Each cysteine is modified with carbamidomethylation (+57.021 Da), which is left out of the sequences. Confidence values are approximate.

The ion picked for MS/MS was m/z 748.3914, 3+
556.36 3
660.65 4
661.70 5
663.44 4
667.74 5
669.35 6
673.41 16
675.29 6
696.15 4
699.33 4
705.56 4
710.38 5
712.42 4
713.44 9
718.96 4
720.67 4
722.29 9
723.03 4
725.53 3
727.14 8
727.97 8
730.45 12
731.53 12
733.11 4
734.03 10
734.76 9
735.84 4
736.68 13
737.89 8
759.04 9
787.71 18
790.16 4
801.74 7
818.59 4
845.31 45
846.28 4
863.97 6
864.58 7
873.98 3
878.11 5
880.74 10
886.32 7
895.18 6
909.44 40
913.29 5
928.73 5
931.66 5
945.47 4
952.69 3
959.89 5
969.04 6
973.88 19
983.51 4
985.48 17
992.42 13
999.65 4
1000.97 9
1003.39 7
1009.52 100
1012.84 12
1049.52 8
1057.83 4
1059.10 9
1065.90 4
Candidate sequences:
1. IIAEGAN[Deamidated]GPTTPEADKIFLER: fairly high
Error: +1.9 ppm; Explained intensity: 23%; Bond coverage: 6 of 20; Observed mass: 2242.152 Da; Order not fixed by the main ion series: I1-A3, P9-R21
Matched peaks:
ion	m/z
y13++	759.04
y14++	787.71
y15++	845.31
y16++	880.74
y17++	909.44
y18++	973.88

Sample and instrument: Sample origin: Mus musculus. For digestion, trypsin was used. Spectra from LTQ Orbitrap Elite. Expect fragment mass errors of up to 0.5 m/z.